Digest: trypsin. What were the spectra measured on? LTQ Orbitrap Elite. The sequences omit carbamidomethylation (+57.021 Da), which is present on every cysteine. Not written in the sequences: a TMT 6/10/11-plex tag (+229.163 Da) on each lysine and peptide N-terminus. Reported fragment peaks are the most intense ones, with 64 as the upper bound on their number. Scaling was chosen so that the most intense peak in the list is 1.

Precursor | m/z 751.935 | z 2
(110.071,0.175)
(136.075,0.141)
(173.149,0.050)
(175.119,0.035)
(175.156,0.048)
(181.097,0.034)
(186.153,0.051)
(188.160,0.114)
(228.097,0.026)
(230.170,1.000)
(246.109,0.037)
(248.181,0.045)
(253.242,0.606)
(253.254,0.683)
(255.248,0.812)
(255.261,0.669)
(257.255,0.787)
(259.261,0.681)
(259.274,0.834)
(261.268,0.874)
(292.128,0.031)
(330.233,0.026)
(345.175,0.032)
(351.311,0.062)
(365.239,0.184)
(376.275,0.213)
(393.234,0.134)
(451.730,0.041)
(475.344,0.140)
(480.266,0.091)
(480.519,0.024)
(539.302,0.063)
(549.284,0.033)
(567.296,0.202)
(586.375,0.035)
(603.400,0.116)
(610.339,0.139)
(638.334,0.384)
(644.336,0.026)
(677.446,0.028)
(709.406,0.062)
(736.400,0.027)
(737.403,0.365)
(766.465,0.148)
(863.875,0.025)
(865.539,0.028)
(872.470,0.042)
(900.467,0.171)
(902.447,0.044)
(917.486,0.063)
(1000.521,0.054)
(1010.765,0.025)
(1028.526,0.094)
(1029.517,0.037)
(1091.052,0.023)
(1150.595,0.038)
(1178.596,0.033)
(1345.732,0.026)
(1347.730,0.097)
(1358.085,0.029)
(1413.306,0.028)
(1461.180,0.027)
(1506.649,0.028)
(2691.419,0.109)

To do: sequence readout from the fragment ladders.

Precursor m/z 751.935, charge 2+, neutral mass 1501.855 Da.

y ladder (C-terminus first), start = water + proton (19.018):
y1 376.275: +357.257 = K(+229.16)
y2 475.344: +99.069 = V
y3 603.400: +128.056 = Q
y4 766.465: +163.065 = Y
y5 865.539: +99.074 = V
Spacing between the final y ion and MH+: 637.32 = a gap that this step does not resolve

b ladder, read from the N-terminal end, beginning with a proton (1.007):
b1 393.234: +392.227 = Y with the terminal +229.16
b2 480.266: +87.032 = S
b3 567.296: +87.030 = S
b4 638.334: +71.038 = A
b5 737.403: +99.069 = V
b6 900.467: +163.064 = Y
b7 1028.526: +128.059 = Q
Going from the last b ion to the whole peptide (MH+ minus water): 456.33 = a gap (could be K(+229.16) + V, in either order)

The peptide matched here is YSSAVYQVK; its mass is calculated as 1501.855 Da.

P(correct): 0.99
Annotated peaks: 136.075: imm Y, 228.097: internal SSA-18, 230.170: cleaved tag, 246.109: internal SSA, 345.175: internal SSAV, 365.239: a1, 376.275: y1, 393.234: b1, 475.344: y2, 480.266: b2, 539.302: a3, 549.284: b3-18, 567.296: b3, 586.375: y3-17, 603.400: y3, 610.339: a4, 638.334: b4, 709.406: a5, 737.403: b5, 766.465: y4, 865.539: y5, 872.470: a6, 900.467: b6, 1028.526: b7